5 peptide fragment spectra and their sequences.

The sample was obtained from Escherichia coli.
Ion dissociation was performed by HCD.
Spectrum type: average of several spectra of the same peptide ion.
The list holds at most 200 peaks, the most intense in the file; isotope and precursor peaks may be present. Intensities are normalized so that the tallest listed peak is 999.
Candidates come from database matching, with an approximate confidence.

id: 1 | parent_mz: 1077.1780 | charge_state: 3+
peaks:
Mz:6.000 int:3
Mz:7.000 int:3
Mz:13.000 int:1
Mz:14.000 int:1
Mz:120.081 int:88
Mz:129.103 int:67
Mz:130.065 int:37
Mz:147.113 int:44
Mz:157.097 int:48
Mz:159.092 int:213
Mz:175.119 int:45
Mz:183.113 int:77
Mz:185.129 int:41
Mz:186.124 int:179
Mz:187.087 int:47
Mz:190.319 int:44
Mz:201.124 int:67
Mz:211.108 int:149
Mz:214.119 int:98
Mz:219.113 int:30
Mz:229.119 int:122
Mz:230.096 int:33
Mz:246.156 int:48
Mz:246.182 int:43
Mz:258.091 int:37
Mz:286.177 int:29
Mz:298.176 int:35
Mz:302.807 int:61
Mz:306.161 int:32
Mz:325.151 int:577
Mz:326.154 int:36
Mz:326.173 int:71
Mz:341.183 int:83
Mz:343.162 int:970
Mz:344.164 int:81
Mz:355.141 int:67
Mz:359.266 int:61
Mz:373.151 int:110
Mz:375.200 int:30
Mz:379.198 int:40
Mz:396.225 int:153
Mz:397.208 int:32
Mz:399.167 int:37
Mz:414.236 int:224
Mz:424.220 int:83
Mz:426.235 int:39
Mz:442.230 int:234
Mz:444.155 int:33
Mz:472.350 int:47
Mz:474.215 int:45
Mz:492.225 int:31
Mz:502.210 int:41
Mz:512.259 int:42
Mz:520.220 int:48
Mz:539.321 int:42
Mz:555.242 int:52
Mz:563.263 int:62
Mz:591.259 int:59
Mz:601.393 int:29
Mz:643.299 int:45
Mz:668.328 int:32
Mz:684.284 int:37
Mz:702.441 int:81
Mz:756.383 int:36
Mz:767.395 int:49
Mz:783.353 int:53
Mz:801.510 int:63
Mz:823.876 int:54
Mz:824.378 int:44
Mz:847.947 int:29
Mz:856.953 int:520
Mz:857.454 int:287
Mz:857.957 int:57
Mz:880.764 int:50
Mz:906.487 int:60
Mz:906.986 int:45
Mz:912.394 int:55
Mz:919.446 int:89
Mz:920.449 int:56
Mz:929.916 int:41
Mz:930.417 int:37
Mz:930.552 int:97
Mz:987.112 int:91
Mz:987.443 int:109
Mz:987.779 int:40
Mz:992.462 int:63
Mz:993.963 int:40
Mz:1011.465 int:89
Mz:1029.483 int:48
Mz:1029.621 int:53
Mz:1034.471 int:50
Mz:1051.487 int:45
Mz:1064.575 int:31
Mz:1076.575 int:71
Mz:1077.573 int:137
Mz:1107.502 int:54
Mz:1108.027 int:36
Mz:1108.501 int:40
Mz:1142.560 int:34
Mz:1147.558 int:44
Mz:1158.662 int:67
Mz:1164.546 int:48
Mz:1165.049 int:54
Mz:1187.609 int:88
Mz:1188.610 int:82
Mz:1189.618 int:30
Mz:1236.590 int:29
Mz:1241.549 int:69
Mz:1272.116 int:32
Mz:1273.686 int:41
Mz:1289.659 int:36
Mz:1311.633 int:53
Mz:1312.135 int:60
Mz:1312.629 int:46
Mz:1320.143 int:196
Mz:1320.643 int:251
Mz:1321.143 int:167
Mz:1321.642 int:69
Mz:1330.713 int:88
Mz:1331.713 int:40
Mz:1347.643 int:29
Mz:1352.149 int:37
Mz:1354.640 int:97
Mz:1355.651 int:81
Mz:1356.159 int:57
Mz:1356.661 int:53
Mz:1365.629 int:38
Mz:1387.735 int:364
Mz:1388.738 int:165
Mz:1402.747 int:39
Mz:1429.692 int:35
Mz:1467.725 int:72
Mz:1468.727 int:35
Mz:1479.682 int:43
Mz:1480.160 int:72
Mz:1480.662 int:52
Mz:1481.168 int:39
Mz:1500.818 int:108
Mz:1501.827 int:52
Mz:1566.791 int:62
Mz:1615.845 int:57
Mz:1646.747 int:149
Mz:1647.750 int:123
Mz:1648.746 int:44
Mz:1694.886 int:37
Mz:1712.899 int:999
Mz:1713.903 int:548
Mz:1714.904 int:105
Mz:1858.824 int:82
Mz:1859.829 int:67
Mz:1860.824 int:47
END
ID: EGWFAPTLNLNKPDPNC(cam)GALDYIMHEAR, confident
Intensity explained: 21%
Residues whose order the peaks leave open: E1-W3, P6-L8, N9-N11, P13-D14, P15-A19
Ions assigned:
* 120.081 = Imm-F
* 159.092 = Imm-W
* 175.119 = y1
* 246.156 = y2
* 355.141 = b3-H2O
* 373.151 = b3
* 375.200 = y3
* 492.225 = a4
* 502.210 = b4-H2O
* 512.259 = y4
* 520.220 = b4
* 563.263 = a5
* 591.259 = b5
* 643.299 = y5
* 756.383 = y6
* 823.876 = y14^2+
* 824.378 = y14^2+ M+1
* 919.446 = y7
* 920.449 = y7 M+1
* 929.916 = y16^2+
* 930.417 = y16^2+ M+1
* 993.963 = y17^2+
* 1034.471 = y8
* 1147.558 = y9
* 1164.546 = y20^2+
* 1165.049 = y20^2+ M+1
* 1311.633 = y23-NH3^2+
* 1312.135 = y23-NH3^2+ M+1
* 1312.629 = y23-NH3^2+ M+2
* 1320.143 = y23^2+
* 1320.643 = y23^2+ M+1
* 1321.143 = y23^2+ M+2
* 1321.642 = y23^2+ M+3
* 1646.747 = y14
* 1647.750 = y14 M+1
* 1648.746 = y14 M+2
* 1858.824 = y16
* 1859.829 = y16 M+1
* 1860.824 = y16 M+2

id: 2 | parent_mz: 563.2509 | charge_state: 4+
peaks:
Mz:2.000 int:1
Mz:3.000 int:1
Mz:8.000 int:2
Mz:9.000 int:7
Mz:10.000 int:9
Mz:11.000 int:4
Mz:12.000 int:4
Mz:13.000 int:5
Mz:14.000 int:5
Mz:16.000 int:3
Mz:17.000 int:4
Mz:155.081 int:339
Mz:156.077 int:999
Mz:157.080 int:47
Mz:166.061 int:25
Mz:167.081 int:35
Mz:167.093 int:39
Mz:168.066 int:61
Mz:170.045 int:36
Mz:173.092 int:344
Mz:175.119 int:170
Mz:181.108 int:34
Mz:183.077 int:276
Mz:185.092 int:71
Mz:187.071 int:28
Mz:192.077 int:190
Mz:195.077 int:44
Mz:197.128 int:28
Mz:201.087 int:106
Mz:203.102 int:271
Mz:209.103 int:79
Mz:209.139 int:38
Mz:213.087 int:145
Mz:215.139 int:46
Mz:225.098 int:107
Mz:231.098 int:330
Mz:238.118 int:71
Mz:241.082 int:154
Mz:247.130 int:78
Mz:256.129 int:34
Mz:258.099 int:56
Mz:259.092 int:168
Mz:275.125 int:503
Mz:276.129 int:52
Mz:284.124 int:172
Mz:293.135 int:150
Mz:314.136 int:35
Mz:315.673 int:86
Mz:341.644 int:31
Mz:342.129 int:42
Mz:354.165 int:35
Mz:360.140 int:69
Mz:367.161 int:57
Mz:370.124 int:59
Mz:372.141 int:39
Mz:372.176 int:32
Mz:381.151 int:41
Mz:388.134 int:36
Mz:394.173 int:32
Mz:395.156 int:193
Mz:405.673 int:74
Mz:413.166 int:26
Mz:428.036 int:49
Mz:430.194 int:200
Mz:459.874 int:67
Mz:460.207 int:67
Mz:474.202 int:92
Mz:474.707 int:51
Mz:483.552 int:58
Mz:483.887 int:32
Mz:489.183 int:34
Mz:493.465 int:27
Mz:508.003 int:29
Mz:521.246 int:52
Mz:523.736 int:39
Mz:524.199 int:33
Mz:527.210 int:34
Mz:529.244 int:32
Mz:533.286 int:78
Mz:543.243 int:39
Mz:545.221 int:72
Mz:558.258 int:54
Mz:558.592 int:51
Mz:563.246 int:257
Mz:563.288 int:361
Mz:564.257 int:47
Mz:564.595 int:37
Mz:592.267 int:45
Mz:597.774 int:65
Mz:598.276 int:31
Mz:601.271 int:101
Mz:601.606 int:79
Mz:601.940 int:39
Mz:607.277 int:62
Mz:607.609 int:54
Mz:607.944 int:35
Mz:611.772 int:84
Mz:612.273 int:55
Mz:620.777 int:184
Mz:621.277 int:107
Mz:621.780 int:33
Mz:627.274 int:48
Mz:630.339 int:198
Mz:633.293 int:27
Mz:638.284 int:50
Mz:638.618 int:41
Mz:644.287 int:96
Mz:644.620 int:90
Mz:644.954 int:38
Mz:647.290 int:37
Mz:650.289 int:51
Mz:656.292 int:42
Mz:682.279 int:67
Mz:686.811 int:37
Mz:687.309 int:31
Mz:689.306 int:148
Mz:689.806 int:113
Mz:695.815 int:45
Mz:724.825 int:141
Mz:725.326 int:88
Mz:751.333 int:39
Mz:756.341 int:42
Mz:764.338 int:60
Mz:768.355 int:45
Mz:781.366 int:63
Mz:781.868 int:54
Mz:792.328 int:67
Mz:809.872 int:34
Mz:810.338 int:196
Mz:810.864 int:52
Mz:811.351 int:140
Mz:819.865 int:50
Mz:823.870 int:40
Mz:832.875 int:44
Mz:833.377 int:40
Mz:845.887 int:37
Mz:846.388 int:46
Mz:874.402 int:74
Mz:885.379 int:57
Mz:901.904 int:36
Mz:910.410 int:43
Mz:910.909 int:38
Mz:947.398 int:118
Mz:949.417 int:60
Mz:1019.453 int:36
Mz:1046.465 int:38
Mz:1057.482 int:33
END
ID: EATEEELAHGHVHGAHDHHH, confident
Intensity explained: 62%
Protein: FKBP-type peptidyl-prolyl cis-trans isomerase SlyD (slyD, P0A9K9)
Residues whose order the peaks leave open: E1-A2, G14-A15
Ions assigned:
* 156.077 = y1
* 157.080 = y1 M+1
* 173.092 = a2
* 181.108 = int AH-CO
* 183.077 = b2-H2O
* 201.087 = b2
* 203.102 = int TE-CO
* 209.103 = int AH
* 213.087 = int TE-H2O
* 231.098 = int TE
* 241.082 = int EE-H2O
* 259.092 = int EE
* 275.125 = y2-H2O
* 276.129 = y2-H2O M+1
* 284.124 = b3-H2O
* 293.135 = y2
* 341.644 = y5^2+
* 342.129 = int TEE-H2O
* 354.165 = int EEL-H2O
* 360.140 = int TEE
* 370.124 = int EEE-H2O
* 372.176 = int EEL
* 381.151 = int GAHD
* 388.134 = int EEE
* 405.673 = y7^2+
* 413.166 = b4-H2O
* 430.194 = y3
* 459.874 = y12^3+
* 460.207 = y12^3+ M+1
* 474.202 = y8^2+
* 474.707 = y8^2+ M+1
* 483.552 = y13^3+
* 483.887 = y13^3+ M+1
* 489.183 = int TEEE
* 521.246 = y14^3+
* 523.736 = y9^2+
* 527.210 = y4-H2O
* 545.221 = y4
* 563.246 = parent^4+
* 592.267 = y10^2+
* 607.277 = y16^3+
* 607.609 = y16^3+ M+1
* 607.944 = y16^3+ M+2
* 611.772 = y11-H2O^2+
* 612.273 = y11-H2O^2+ M+1
* 620.777 = y11^2+
* 621.277 = y11^2+ M+1
* 621.780 = y11^2+ M+2
* 650.289 = y17^3+
* 682.279 = y5
* 689.306 = y12^2+
* 689.806 = y12^2+ M+1
* 724.825 = y13^2+
* 725.326 = y13^2+ M+1
* 781.366 = y14^2+
* 781.868 = y14^2+ M+1
* 792.328 = y7-H2O
* 810.338 = y7
* 811.351 = y7 M+1
* 845.887 = y15^2+
* 846.388 = y15^2+ M+1
* 901.904 = b17-H2O^2+
* 910.410 = y16^2+
* 910.909 = y16^2+ M+1
* 947.398 = y8
* 1046.465 = y9

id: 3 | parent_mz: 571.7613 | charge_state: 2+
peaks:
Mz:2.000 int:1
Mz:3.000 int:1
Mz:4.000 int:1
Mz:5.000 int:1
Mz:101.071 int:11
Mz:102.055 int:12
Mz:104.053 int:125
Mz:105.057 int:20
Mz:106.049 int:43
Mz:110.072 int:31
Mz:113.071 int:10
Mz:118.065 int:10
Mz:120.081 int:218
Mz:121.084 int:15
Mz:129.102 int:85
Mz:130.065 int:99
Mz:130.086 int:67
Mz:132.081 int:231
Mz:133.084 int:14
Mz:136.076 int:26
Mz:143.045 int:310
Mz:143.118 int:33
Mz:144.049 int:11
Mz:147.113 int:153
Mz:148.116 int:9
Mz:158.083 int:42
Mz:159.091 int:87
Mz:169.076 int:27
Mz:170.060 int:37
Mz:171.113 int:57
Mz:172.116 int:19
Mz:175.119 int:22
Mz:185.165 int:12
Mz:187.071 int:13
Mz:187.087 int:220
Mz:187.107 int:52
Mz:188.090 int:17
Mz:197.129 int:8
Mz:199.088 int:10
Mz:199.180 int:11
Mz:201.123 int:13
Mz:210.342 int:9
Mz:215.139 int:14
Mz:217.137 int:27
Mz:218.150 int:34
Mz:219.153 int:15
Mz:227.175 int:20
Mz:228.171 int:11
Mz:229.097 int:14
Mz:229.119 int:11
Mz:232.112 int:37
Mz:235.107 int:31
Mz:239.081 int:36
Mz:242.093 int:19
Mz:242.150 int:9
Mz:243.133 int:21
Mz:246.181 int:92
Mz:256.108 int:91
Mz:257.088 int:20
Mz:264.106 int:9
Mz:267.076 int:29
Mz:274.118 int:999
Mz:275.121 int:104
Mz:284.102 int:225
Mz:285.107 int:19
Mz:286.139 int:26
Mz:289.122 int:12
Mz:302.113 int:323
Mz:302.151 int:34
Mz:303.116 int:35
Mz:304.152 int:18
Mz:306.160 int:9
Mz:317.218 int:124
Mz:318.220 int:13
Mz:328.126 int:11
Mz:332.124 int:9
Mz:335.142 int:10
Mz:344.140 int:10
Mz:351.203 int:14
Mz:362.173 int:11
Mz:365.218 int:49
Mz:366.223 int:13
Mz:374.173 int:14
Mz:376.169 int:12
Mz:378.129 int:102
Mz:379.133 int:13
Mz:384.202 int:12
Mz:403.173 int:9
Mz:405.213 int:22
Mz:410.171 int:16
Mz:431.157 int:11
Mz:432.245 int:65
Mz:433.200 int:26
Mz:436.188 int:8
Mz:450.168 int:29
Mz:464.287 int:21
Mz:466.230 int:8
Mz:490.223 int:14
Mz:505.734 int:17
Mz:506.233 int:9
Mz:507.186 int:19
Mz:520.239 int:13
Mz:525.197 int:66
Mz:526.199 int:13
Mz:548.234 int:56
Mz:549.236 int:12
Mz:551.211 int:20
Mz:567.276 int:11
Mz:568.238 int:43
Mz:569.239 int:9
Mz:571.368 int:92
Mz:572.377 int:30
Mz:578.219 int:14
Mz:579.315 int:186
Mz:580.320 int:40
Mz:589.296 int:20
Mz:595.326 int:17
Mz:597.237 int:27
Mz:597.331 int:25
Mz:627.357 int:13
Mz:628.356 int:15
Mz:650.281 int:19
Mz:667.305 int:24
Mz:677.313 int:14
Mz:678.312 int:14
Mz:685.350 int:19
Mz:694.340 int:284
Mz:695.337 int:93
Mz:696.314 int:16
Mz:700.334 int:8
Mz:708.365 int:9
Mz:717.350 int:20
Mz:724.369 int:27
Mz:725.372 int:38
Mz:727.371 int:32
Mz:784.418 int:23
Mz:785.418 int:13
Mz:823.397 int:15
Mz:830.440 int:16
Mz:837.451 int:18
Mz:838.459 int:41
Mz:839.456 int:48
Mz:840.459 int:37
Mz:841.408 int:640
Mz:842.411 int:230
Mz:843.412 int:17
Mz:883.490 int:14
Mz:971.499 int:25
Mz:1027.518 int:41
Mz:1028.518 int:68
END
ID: DWFDFDAVK, confident
Intensity explained: 58%
Residues whose order the peaks leave open: D1-W2
Ions assigned:
* 120.081 = Imm-F
* 121.084 = Imm-F M+1
* 129.102 = y1-H2O
* 130.086 = y1-NH3
* 143.118 = int AV-CO
* 147.113 = y1
* 148.116 = y1 M+1
* 159.091 = Imm-W
* 171.113 = int AV
* 172.116 = int AV M+1
* 187.071 = int DA
* 228.171 = y2-H2O
* 246.181 = y2
* 274.118 = a2
* 275.121 = a2 M+1
* 284.102 = b2-H2O
* 285.107 = b2-H2O M+1
* 286.139 = int DAV
* 302.113 = b2
* 303.116 = b2 M+1
* 317.218 = y3
* 318.220 = y3 M+1
* 378.129 = int DFD
* 379.133 = int DFD M+1
* 410.171 = int FDF
* 432.245 = y4
* 505.734 = y8-NH3^2+
* 506.233 = y8-NH3^2+ M+1
* 525.197 = int FDFD
* 526.199 = int FDFD M+1
* 579.315 = y5
* 580.320 = y5 M+1
* 677.313 = y6-NH3
* 694.340 = y6
* 695.337 = y6 M+1
* 823.397 = y7-H2O
* 841.408 = y7
* 842.411 = y7 M+1
* 843.412 = y7 M+2

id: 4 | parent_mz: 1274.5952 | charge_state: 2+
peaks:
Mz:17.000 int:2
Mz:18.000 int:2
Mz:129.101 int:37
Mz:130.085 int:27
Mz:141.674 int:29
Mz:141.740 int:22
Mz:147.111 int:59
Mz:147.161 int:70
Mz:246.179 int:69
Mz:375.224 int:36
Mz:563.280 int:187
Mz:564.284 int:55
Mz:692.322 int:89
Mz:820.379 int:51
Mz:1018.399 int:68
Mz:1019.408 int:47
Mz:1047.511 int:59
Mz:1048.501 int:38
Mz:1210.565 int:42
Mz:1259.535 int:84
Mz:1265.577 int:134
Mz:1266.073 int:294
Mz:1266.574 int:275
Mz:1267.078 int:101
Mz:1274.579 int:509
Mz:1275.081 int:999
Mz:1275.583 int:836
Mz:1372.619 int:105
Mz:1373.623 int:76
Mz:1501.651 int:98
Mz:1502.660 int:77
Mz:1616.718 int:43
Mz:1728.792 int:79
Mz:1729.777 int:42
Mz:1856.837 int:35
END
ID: ESENSAERDQLLENLQEGMEVK, fairly confident
Intensity explained: 96%
Protein: Small ribosomal subunit protein bS1 (rpsA, P0AG67)
Residues whose order the peaks leave open: E1-D9, Q10-L11, N14-L15, G18-M19
Ions assigned:
* 129.101 = y1-H2O
* 130.085 = y1-NH3
* 147.111 = y1
* 246.179 = y2
* 375.224 = y3
* 563.280 = y5
* 564.284 = y5 M+1
* 692.322 = y6
* 820.379 = y7
* 1018.399 = b9
* 1019.408 = b9 M+1
* 1047.511 = y9
* 1048.501 = y9 M+1
* 1259.535 = b11
* 1265.577 = parent-H2O^2+
* 1266.073 = parent-NH3^2+
* 1266.574 = parent-NH3^2+ M+1
* 1267.078 = parent-NH3^2+ M+2
* 1274.579 = parent^2+
* 1275.081 = parent^2+ M+1
* 1275.583 = parent^2+ M+2
* 1372.619 = b12
* 1373.623 = b12 M+1
* 1501.651 = b13
* 1502.660 = b13 M+1
* 1728.792 = b15
* 1729.777 = b15 M+1
* 1856.837 = b16

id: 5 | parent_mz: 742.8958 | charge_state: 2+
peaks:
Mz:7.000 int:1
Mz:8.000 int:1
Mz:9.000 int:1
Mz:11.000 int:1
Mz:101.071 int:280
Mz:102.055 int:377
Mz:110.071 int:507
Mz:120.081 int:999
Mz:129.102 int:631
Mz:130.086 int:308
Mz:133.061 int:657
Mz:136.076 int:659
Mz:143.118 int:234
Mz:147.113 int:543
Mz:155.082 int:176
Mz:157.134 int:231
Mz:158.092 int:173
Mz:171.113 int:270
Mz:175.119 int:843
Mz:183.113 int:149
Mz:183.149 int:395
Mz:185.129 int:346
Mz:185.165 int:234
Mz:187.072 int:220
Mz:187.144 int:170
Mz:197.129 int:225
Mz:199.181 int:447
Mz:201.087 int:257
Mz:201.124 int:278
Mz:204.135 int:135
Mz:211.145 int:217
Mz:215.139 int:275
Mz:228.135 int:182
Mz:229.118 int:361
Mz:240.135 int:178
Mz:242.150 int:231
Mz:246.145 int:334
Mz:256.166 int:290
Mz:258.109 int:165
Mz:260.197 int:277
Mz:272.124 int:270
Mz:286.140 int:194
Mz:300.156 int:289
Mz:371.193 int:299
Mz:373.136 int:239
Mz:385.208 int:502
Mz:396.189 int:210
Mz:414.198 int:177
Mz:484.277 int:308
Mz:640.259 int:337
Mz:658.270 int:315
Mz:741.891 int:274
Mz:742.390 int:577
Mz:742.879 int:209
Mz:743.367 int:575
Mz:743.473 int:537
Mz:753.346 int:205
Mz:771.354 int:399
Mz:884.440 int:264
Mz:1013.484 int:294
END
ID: EGVQEDILEILLN, confident
Intensity explained: 30%
Protein: DNA-directed RNA polymerase subunit alpha (rpoA, P0A7Z4)
Residues whose order the peaks leave open: E1-G2, E5-D6
Ions assigned:
* 101.071 = Imm-Q
* 102.055 = a1
* 133.061 = y1
* 187.072 = b2
* 228.135 = y2-H2O
* 229.118 = y2-NH3
* 246.145 = y2
* 286.140 = b3
* 373.136 = int QED
* 396.189 = b4-H2O
* 414.198 = b4
* 640.259 = b6-H2O
* 658.270 = b6
* 743.367 = a7
* 753.346 = b7-H2O
* 771.354 = b7
* 884.440 = b8
* 1013.484 = b9